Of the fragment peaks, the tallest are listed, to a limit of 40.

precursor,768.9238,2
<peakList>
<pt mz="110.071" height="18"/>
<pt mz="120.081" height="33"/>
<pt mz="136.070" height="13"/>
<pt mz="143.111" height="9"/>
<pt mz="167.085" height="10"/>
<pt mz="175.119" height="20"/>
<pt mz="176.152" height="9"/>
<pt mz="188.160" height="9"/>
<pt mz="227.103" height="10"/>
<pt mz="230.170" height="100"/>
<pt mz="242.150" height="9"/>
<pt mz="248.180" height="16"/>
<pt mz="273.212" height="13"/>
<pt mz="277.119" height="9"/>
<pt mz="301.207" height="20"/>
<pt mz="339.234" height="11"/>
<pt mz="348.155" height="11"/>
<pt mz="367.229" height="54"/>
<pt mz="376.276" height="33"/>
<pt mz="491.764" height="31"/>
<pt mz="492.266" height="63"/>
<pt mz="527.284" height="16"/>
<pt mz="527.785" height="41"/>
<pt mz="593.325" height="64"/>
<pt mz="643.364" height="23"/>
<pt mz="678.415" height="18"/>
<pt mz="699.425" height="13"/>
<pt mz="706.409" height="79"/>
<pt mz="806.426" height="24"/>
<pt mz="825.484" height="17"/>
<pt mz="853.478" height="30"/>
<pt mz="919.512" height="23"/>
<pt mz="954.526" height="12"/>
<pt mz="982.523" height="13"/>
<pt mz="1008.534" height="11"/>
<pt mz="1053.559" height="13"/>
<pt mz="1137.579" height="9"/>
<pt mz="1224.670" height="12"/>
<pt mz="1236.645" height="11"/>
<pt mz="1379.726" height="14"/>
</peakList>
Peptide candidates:
1) [TMT6plex]-AVENYLIQMAR, high
Monoisotopic mass: 1535.8333 Da; Mass error: -0.2 ppm; Cleavages seen: 7 of 10; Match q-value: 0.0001; Protein: Programmed cell death protein 5 (PDCD5, O14737); Protein's organism: Homo sapiens; Precursor neutral mass: 1535.833 Da
Annotated peaks: 175.119: y1, 1008.534: y8, 1137.579: y9, 1236.645: y10, 301.207: b1, 643.364: b4, 806.426: b5, 919.512: b6, 273.212: a1, 230.170: cleaved tag

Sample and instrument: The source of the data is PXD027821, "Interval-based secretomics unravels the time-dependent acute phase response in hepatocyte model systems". The sample is from Homo sapiens. Conditions of this sample: material: secretome (cell culture supernatant). The proteins had been digested by trypsin. Mass spectrometer used: Q Exactive.